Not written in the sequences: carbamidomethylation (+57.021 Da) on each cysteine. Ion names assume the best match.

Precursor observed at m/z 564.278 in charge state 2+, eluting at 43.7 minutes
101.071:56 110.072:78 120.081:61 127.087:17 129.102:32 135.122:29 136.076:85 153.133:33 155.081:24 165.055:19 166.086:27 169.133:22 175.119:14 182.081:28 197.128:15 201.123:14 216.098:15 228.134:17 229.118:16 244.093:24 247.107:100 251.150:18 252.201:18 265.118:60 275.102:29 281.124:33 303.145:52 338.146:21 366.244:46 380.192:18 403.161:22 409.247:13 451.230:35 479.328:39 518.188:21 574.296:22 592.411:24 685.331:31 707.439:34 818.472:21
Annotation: 166.086 = y1+, 303.145 = y2+, 574.296 = y5+, 685.331 = y6-NH3+, 101.071 = imm(Q), 110.072 = imm(H), 120.081 = imm(F)
Best match: GDGPVQGTIHF
Chance of being right: 75%
Next best: something else (confidence 25%)
Precursor neutral mass: 1126.541 Da

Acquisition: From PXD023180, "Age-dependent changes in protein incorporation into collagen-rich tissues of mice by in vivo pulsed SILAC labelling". Derived from Mus musculus. Recorded for this sample: treatment: pulsed SILAC heavy lysine diet. The proteins underwent trypsin digestion. Dissociation method: HCD.